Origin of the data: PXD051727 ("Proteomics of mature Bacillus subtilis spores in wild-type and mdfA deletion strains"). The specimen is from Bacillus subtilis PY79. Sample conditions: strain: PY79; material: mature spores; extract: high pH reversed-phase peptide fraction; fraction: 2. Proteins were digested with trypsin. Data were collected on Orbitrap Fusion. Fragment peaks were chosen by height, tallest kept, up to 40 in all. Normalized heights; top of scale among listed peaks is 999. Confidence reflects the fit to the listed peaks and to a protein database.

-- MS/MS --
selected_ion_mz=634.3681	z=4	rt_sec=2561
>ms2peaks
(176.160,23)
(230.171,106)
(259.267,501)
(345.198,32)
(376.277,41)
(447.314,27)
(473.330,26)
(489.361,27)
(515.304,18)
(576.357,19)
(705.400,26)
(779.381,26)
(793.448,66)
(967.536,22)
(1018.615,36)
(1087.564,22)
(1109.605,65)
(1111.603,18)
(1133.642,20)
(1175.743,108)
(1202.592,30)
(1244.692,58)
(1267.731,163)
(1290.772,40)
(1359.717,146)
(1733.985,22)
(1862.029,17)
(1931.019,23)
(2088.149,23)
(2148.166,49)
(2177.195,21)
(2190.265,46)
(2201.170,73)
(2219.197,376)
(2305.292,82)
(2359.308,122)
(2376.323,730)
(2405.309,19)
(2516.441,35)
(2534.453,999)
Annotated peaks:
  376.277 y1
  447.314 y2
  576.357 y3
  705.400 y4
  1175.743 y6
  1290.772 y7
  2190.265 y13
  345.198 b1
  515.304 b3
  1244.692 b7
  1359.717 b8
  2088.149 b12
  1267.731 precursor++
  2534.453 precursor
  230.171 tag ion
Possible sequences:
1) [TMT6plex]-DVAEK[TMT6plex]QDDIK[TMT6plex]EEAK[TMT6plex], probability 90%
Modified residues: a TMT 6/10/11-plex tag on the N-terminus, a TMT 6/10/11-plex tag on K5, a TMT 6/10/11-plex tag on K10 and a TMT 6/10/11-plex tag on K14
Elemental formula: C99[13C]16H192N22[15N]4O36
Monoisotopic mass: 2533.4411 Da
Bonds covered: 8 of 13
Source protein: Glycine--tRNA ligase beta subunit (glyS, P54381)
Residues: 60-73
Residues the ladder does not order: V2-A3, E4-D7, I9-K10